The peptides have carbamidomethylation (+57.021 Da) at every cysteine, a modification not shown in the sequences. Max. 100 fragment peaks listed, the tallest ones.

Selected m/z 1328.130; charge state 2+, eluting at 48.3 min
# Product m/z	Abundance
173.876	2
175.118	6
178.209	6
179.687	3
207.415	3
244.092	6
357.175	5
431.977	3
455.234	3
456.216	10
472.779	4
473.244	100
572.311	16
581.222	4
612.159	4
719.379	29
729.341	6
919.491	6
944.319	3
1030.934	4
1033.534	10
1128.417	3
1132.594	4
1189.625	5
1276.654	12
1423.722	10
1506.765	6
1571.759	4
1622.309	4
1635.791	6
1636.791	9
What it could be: {"DSGIDQLNLEM[Oxidation]FSGVNSIFVPNSR": 0.90}
Elemental formula: C114H179N31O40S
Monoisotopic mass: 2654.2646 Da
Bond coverage: 11 of 23
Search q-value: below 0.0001
Protein match: Transcriptional regulator, LacI family (Fjoh_4188, A5FC68)
Residues: 223-246
Precursor neutral mass: 2654.245 Da
Peak labels: 175.118 -> y1+ | 473.244 -> y4+ | 572.311 -> y5+ | 719.379 -> y6+ | 919.491 -> y8+ | 1033.534 -> y9+ | 1132.594 -> y10+ | 1189.625 -> y11+ | 1276.654 -> y12+ | 1423.722 -> y13+ | 729.341 -> b7+ | 455.234 -> y4-H2O+ | 456.216 -> y4-NH3+ | 1506.765 -> y14-CH4SO+ | 1635.791 -> y15-CH4SO+ | 244.092 -> int DQ | 357.175 -> int IDQ | 1636.791 -> y15-CH4SO+ M+1

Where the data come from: Species sampled: Flavobacterium johnsoniae UW101. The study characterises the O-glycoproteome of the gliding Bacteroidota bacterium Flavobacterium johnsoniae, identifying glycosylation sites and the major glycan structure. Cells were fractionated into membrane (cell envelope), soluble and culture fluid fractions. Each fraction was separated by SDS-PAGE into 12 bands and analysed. Sample details: strain: UW101; material: soluble fraction; extract: SDS-PAGE gel bands, trypsin digest. The protease used was trypsin. The instrument used was Orbitrap Fusion Lumos.